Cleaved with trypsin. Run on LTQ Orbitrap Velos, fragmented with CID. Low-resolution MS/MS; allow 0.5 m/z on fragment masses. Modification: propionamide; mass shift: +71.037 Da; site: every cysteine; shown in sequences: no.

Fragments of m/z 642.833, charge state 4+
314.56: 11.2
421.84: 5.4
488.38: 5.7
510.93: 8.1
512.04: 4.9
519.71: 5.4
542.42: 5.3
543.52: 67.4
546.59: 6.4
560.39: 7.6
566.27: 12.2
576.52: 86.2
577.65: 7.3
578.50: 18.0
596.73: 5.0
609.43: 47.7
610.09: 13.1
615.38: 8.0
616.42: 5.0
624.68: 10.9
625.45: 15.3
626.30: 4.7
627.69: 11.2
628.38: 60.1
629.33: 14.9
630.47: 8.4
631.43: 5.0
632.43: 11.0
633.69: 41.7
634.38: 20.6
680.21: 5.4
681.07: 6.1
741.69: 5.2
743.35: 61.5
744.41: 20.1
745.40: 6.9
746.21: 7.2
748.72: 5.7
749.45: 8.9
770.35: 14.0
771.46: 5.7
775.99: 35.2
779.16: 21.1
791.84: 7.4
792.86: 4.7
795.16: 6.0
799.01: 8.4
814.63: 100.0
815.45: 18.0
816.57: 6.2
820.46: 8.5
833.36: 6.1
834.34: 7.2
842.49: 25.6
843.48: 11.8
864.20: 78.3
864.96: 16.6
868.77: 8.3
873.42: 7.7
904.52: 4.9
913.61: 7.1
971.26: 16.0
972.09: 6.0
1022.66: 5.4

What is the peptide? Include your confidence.
#1 PEHMPEDTKPVVPVAVVDPDQLR (confidence 99%)

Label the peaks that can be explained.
{"543.52": "b15+++", "576.52": "b16+++", "578.50": "y16+++", "609.43": "b17+++", "628.38": "y5", "629.33": "y5 iso1", "681.07": "b12++", "743.35": "y6", "744.41": "y6 iso1", "779.16": "b14++", "799.01": "b22+++", "814.63": "b15++", "842.49": "y7", "843.48": "y7 iso1", "864.20": "b16++", "913.61": "b17++", "971.26": "b18++"}

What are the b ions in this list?
b12, b14, b15, b16, b17, b18 and b22.

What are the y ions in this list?
y5, y6, y7 and y16.

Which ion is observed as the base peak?
Peak at m/z 814.63, assigned b15++: the first 15 residues (PEHMPEDTKPVVPVA), charge 2+.

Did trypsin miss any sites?
No missed sites.